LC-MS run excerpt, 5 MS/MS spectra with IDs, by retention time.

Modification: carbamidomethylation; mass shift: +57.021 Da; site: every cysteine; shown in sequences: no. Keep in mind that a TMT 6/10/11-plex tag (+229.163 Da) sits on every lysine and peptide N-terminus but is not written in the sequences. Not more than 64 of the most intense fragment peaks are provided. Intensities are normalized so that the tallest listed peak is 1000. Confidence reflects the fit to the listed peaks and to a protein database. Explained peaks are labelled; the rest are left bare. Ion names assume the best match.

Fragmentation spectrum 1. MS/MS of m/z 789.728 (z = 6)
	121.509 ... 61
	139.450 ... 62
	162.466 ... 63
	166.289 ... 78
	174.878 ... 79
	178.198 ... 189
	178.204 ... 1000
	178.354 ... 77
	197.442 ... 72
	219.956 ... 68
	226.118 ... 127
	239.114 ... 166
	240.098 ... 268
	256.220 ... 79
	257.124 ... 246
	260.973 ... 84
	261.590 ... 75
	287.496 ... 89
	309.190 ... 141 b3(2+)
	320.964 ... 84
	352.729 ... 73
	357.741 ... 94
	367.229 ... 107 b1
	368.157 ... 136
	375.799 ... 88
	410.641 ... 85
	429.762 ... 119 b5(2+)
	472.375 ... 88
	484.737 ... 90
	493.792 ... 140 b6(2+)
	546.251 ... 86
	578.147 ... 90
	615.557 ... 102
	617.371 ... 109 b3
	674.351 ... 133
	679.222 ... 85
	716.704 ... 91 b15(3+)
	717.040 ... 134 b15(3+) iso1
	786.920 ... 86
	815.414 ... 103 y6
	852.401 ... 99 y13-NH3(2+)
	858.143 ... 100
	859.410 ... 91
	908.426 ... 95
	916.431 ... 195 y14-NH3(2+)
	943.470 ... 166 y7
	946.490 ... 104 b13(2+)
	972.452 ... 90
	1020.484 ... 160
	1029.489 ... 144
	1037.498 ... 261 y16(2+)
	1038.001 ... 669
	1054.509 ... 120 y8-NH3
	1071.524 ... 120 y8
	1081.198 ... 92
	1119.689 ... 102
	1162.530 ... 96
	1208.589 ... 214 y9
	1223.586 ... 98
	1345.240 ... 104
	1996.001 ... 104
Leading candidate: HHLLQQQQQQQHQQQQQQQPQQQQQQHQQQQQQQR [0.90]

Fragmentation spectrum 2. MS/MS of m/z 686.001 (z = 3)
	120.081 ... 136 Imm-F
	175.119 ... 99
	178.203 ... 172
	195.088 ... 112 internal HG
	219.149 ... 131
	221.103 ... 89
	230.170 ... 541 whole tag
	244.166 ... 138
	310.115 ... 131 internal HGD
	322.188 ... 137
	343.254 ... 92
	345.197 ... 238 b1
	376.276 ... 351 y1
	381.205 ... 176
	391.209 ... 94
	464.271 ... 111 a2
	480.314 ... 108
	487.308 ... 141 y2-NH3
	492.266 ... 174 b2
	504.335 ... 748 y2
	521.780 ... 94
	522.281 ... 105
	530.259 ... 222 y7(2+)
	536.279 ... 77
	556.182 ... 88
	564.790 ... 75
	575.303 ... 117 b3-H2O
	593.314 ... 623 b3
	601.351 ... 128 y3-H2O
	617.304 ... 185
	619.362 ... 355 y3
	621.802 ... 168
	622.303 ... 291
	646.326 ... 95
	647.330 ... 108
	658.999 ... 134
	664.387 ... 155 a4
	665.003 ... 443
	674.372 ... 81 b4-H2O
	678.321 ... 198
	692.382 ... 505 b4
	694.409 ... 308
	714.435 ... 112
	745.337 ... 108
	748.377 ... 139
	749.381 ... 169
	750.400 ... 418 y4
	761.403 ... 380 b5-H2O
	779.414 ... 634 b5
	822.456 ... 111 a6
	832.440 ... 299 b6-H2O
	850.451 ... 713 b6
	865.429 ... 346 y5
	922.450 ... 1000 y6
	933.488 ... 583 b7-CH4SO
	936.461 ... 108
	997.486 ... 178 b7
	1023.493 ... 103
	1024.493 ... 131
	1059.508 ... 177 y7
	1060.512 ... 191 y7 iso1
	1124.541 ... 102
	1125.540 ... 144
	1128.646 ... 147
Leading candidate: DFTVSAM[Oxidation]HGDMDQK [0.99]

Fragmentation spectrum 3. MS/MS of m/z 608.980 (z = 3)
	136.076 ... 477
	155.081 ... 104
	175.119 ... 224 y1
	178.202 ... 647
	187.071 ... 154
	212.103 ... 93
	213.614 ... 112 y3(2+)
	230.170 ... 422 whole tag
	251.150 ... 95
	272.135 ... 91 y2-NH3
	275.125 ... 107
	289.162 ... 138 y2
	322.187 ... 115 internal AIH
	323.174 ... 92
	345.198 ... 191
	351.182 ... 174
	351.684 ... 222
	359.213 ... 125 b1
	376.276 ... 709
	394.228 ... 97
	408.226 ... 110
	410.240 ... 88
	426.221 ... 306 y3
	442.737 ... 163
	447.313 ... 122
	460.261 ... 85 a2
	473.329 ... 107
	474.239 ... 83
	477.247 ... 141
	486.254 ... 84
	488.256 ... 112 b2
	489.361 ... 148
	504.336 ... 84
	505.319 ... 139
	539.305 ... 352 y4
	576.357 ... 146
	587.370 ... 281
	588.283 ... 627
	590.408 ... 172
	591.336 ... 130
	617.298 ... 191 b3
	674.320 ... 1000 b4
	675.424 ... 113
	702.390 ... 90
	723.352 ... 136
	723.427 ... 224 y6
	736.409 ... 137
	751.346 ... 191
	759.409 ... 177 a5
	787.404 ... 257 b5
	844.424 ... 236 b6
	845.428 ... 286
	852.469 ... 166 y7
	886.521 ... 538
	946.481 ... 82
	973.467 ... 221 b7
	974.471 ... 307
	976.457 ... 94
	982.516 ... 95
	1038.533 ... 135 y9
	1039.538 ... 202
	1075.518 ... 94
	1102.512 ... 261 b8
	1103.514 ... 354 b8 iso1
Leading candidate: EEEGIGEELAIHNR [0.99]

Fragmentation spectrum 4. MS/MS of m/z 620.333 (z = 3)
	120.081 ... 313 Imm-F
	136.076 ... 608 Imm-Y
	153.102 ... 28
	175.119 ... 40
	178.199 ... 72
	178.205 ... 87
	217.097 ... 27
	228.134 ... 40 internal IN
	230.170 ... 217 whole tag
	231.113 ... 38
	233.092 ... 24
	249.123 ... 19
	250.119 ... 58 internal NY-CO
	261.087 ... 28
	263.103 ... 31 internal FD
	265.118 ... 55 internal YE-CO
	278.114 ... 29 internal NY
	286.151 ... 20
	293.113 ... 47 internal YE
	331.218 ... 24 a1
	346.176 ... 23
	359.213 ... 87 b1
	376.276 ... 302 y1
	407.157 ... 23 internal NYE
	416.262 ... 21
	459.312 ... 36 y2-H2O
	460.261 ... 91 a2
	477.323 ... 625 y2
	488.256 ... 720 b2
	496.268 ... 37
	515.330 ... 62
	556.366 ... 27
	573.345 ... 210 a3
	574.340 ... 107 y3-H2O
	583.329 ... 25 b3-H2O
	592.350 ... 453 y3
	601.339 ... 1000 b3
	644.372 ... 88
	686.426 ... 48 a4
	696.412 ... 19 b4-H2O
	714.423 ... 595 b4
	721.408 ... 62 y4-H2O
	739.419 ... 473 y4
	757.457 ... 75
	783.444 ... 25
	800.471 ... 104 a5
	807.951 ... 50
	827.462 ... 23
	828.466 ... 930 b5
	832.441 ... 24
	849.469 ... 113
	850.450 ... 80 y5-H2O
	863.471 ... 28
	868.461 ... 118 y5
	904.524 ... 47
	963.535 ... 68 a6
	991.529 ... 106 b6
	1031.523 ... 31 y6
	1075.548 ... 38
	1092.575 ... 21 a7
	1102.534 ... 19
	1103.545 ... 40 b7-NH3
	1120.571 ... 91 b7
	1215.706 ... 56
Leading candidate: EEIINYEFDTK [0.99]

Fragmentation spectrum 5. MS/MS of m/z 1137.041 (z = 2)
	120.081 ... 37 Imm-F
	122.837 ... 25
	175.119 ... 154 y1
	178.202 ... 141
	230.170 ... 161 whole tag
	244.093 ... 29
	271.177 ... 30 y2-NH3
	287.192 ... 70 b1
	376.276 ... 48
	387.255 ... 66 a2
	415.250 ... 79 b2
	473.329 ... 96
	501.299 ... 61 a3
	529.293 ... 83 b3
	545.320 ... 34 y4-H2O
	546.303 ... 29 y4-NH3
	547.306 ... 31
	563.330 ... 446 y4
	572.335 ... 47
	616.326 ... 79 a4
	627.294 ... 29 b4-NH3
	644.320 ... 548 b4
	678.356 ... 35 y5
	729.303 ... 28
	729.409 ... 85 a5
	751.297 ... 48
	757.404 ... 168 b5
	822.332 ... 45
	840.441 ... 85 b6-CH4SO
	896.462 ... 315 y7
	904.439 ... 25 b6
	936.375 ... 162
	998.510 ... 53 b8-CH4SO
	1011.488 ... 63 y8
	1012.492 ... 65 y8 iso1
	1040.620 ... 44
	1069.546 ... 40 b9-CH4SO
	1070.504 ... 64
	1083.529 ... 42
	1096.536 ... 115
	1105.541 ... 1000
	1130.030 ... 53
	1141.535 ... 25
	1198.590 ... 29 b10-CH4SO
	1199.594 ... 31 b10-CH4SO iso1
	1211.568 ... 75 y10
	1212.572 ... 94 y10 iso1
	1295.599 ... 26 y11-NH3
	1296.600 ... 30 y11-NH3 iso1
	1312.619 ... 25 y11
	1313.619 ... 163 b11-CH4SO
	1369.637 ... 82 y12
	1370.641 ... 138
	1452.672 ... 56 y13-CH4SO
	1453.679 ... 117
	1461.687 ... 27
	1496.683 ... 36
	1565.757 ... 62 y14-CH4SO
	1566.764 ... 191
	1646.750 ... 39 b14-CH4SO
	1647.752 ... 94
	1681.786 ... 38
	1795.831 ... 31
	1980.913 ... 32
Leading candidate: GQNDLM[Oxidation]GTAEDFADQFLR [0.99]

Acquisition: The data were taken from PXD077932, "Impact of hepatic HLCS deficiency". Organism of origin: Mus musculus. Sample details: run type: fraction series; material: liver; genotype: Hlcs floxed; time: 24 h fasted; tmt mix: eGFP-injected control and iCre-injected Hlcs liver knockout; fraction: 15. The protease used was trypsin. Acquisition: HCD on Orbitrap Fusion Lumos.